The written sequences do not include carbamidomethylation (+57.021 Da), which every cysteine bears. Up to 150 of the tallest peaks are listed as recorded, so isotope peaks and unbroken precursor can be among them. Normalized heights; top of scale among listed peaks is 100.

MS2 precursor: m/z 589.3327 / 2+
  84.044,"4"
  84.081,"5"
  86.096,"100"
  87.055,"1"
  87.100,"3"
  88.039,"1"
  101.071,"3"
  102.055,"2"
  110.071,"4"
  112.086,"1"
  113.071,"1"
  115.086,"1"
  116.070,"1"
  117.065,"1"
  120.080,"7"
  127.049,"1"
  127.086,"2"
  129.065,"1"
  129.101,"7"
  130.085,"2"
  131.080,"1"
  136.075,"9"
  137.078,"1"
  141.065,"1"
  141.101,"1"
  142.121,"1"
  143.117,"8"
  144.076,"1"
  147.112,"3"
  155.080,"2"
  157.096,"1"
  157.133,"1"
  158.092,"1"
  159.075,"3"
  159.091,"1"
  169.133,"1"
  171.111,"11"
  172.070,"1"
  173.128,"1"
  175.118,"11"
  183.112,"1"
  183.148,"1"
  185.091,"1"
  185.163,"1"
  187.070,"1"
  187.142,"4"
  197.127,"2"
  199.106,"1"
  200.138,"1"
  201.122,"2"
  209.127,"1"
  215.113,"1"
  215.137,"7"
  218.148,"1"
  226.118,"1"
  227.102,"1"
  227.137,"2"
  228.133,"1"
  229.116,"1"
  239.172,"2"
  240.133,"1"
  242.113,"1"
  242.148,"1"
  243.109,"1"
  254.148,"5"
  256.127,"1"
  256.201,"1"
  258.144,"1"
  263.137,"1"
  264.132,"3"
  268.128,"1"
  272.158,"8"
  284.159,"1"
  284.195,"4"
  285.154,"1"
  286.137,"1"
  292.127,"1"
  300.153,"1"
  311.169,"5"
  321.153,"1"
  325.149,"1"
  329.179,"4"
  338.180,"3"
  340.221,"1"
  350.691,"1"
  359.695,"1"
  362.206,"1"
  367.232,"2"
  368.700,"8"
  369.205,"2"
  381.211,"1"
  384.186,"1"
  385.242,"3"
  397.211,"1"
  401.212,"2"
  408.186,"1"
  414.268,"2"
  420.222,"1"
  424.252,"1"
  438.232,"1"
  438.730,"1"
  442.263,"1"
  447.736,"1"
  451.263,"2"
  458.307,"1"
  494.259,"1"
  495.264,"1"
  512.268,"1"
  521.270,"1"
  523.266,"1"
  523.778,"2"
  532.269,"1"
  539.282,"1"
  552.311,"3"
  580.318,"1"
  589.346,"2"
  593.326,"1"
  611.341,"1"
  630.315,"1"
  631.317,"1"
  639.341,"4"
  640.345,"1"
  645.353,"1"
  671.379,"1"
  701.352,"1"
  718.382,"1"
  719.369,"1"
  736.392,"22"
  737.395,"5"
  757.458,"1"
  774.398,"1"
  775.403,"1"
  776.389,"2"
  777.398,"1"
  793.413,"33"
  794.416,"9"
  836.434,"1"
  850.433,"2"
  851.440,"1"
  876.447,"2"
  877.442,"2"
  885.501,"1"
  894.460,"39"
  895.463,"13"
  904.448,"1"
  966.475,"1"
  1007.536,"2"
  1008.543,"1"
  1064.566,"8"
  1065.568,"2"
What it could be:
#1 LGITGPSTIYR 0.99
Formula: C53H88N14O16 | Cleavages seen: 10 of 10
Interpreted peaks:
- imm L/I, 86.096
- y8, 894.460
- y7, 793.413
- y6, 736.392
- y8 isotope, 895.463
- y1, 175.118
- b2, 171.111
- y7 isotope, 794.416
- imm Y, 136.075
- a2, 143.117
- y6++, 368.700
- internal GIT, 272.158
- y10, 1064.566
- internal IT, 215.137
- y6 isotope, 737.395
- internal GIT-H2O, 254.148
- y5-H2O++, 311.169
- internal IT-CO, 187.142
- y5, 639.341
- internal GITG, 329.179
- b3, 284.195
- y4, 552.311
- b4, 385.242
- imm L/I isotope, 87.100
- y2, 338.180
- internal TG, 159.075
- y10 isotope, 1065.568
- internal GP, 155.080
- y9, 1007.536
- y3, 451.263
- internal IT-H2O, 197.127
- y10-H2O++, 523.778
- internal GP-CO, 127.086
- y6++ isotope, 369.205
- b4-H2O, 367.232
- y7-NH3, 776.389
- y8-H2O, 876.447
- a5, 414.268
- internal PS, 185.091
- internal TG-CO, 131.080
- y7-H2O, 775.403
- y2-NH3, 321.153
- y1-NH3, 158.092
- internal PST-H2O, 268.128
- y6-NH3, 719.369
- internal PST, 286.137
- y6-H2O, 718.382
- imm R-NH3, 112.086
- y7++, 397.211
- internal PS-CO, 157.096
- y7-NH3 isotope, 777.398
- y8++, 447.736
- y8-H2O++, 438.730
- b5, 442.263
- internal TGP, 256.127
- internal TG-H2O, 141.065
- y5 isotope, 640.345
- y6-H2O++, 359.695
- y9 isotope, 1008.543
- imm Y isotope, 137.078
- b5-H2O, 424.252
- precursor-H2O++, 580.318
- internal GPS, 242.113
- a3, 256.201

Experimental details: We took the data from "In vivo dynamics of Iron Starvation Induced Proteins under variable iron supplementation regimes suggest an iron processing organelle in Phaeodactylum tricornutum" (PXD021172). Sample organism: Phaeodactylum tricornutum. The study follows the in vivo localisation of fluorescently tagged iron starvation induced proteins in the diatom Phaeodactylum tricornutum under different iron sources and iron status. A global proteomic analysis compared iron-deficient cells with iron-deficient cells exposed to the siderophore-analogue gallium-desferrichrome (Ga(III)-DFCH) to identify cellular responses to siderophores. Recorded for this sample: material: cells. Digestion was done with trypsin. Acquired on Q Exactive Plus.